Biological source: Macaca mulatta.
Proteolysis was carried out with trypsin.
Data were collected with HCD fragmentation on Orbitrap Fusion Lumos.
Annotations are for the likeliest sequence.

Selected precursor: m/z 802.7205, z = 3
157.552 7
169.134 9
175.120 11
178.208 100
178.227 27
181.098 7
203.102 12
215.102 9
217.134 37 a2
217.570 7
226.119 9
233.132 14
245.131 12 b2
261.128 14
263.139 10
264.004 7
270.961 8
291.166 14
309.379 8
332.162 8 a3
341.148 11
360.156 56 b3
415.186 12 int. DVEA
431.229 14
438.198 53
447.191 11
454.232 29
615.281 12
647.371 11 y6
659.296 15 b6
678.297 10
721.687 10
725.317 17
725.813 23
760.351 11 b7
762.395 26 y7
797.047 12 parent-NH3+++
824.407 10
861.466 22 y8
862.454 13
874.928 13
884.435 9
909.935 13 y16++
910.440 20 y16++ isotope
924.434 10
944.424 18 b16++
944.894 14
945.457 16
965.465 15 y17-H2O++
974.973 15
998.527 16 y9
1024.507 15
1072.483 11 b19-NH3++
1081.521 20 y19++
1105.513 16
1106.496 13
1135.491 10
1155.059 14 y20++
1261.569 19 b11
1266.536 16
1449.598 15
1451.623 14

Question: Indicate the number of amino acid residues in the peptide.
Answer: Residue count: 21.

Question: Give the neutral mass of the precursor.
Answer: From (m/z − 1.00728) × 3 we get 2405.140 Da.

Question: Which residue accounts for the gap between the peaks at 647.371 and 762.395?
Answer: The interval measures 115.024 and matches aspartate (D), residue mass 115.027.

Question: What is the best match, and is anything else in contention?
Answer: PFDVEATKEEDFHVDQATTVK, confident

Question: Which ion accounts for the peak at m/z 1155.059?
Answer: The identity of the m/z 1155.059 peak is y20++: the last 20 residues (FDVEATKEEDFHVDQATTVK), charge 2+.